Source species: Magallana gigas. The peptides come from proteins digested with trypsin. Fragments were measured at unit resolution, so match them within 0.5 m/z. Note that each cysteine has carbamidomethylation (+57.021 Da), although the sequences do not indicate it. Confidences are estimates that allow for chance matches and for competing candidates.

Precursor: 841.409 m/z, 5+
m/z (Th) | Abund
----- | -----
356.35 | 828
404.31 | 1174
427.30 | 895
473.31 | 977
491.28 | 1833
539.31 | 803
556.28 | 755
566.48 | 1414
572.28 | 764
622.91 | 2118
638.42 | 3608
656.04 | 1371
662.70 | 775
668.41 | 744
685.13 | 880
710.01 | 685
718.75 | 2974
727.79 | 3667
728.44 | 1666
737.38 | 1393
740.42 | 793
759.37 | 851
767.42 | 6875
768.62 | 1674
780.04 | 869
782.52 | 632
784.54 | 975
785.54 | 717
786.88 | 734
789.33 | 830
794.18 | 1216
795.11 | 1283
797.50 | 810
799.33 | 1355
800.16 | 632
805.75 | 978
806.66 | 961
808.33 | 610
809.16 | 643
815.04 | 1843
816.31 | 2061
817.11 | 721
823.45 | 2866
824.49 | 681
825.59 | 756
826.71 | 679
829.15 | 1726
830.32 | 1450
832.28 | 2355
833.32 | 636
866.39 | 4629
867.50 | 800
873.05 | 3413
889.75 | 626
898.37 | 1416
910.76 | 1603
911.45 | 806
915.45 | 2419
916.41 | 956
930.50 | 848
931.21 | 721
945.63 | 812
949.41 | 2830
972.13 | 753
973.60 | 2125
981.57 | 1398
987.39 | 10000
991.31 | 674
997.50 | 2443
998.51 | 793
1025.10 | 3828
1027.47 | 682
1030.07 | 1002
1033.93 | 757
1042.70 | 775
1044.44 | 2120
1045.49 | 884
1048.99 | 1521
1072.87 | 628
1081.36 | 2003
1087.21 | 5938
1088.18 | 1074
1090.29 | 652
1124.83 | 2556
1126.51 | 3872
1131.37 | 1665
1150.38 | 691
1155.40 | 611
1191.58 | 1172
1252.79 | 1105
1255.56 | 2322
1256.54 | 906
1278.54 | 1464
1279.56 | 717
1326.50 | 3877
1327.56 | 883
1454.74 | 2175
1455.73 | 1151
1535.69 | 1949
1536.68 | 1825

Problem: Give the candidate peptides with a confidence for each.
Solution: YRPTDAQLDAINDLINESDLSQAAEDEDGEKTEALKPK (confident, 98%)

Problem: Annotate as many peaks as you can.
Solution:
m/z 987.39: y27(3+)
m/z 1087.21: y30(3+) or y20(2+)
m/z 866.39: y16(2+)
m/z 1025.10: y28(3+)
m/z 873.05: y24(3+)
m/z 949.41: y26(3+)
m/z 1124.83: y31(3+)
m/z 832.28: b7
m/z 973.60: y18(2+)
m/z 622.91: b11(2+)
m/z 1131.37: y21(2+) or b10
m/z 566.48: b10(2+)
m/z 737.38: b13(2+)
m/z 795.11: y14(2+)
m/z 794.18: b14(2+)
m/z 1252.79: y23(2+)
m/z 1030.07: y19(2+)
m/z 473.31: b8(2+)
m/z 945.63: b8
m/z 797.50: y22(3+)
m/z 539.31: y5-NH3
m/z 556.28: y5
m/z 972.13: b17(2+)
m/z 668.41: y6-NH3
m/z 833.32: b7 13C
m/z 1072.87: b19(2+)

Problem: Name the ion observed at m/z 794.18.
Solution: Peak at m/z 794.18, assigned b14(2+): the first 14 residues (YRPTDAQLDAINDL), charge 2+.

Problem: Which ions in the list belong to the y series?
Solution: y5, y14, y16, y18, y19, y22, y23, y24, y26, y27, y28 and y31.

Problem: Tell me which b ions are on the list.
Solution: b7, b8, b10, b11, b13, b14, b17 and b19.